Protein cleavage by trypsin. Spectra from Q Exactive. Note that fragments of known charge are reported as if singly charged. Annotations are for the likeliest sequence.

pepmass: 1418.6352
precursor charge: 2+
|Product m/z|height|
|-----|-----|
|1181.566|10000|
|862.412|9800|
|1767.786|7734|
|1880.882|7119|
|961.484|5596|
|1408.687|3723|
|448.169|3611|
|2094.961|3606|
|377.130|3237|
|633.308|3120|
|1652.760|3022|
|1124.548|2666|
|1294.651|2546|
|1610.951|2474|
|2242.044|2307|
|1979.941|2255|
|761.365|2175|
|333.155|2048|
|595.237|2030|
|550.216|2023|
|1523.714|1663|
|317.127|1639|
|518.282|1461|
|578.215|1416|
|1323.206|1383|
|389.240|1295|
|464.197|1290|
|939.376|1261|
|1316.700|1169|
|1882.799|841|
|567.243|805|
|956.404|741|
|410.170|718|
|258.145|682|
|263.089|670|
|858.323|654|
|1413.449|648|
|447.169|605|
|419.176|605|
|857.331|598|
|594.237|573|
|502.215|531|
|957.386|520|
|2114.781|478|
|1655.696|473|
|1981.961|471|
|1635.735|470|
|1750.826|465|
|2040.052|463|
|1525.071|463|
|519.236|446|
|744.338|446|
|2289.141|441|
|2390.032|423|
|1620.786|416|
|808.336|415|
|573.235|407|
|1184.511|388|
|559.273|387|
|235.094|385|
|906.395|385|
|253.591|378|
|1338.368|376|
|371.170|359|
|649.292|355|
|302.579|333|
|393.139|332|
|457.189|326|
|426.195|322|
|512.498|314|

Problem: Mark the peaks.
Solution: y3 +LEK (389.240), y4 +E (518.282), y5 +D (633.308), y6 +Q (761.365), y7 +T (862.412), y8 +V (961.484), y9 +Y (1124.548), y10 +G (1181.566), y11 +L (1294.651), y12 +N (1408.687), y13 +D (1523.714), y14 +E (1652.760), y15 +D (1767.786), y16 +L (1880.882), y17 +V (1979.941), y18 +D (2094.961), y19 +F (2242.044), b2 +MM (263.089), b3 +N (377.130), b4 +A (448.169), b5 +F (595.237), b7 +FD (857.331), b8 +V (956.404), b10 +LD (1184.511), b14 (1655.696), y2-H2O (258.145), y6-NH3 (744.338), y14-NH3 (1635.735), b5-NH3 (578.215), b8-NH3 (939.376), a2 (235.094), a5 (567.243), int MNA (317.127), int NAF (333.155), int FFD (410.170), int MNAF (464.197)

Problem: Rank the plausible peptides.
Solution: MMNAFFDVLDEDNLGYVTQDELEK
Probability correct: 0.99

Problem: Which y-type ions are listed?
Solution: y3, y4, y5, y6, y7, y8, y9, y10, y11, y12, y13, y14, y15, y16, y17, y18 and y19.